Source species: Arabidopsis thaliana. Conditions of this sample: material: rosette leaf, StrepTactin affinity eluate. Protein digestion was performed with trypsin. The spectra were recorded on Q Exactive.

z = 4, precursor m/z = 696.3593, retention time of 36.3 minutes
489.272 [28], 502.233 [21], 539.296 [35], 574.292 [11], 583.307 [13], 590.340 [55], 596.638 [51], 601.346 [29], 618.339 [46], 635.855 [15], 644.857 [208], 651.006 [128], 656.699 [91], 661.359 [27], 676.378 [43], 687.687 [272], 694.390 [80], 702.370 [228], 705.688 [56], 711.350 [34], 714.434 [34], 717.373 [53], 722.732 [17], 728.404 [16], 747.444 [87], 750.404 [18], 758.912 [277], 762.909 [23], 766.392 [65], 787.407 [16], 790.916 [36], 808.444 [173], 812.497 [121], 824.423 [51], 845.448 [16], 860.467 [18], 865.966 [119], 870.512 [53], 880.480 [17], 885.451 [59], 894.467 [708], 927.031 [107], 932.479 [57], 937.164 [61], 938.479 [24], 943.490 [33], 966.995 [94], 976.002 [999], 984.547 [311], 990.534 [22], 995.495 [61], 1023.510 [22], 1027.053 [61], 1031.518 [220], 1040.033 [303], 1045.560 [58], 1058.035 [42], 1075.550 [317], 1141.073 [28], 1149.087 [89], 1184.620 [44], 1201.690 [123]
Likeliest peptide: ALETAFAQYGDVIDSKIINDRETGR 0.99
Precursor error: +5.3 ppm
Explained intensity: 68%
Cleavages seen: 13 of 24
Observed mass: 2781.408 Da
Assigned peaks:
y14^3+ 539.296
y16^3+ 596.638
y10^2+ 601.346
y5 618.339
y11-H2O^2+ 635.855
y11^2+ 644.857
y17^3+ 651.006
y12^2+ 702.370
y19^3+ 717.373
y13-NH3^2+ 750.404
y13^2+ 758.912
y20^3+ 766.392
y14^2+ 808.444
y15^2+ 865.966
y16-H2O^2+ 885.451
y16^2+ 894.467
y17-H2O^2+ 966.995
y17^2+ 976.002
b9 995.495
y18-NH3^2+ 1031.518
y18^2+ 1040.033
y19^2+ 1075.550
y20^2+ 1149.087
y21^2+ 1184.620
y10 1201.690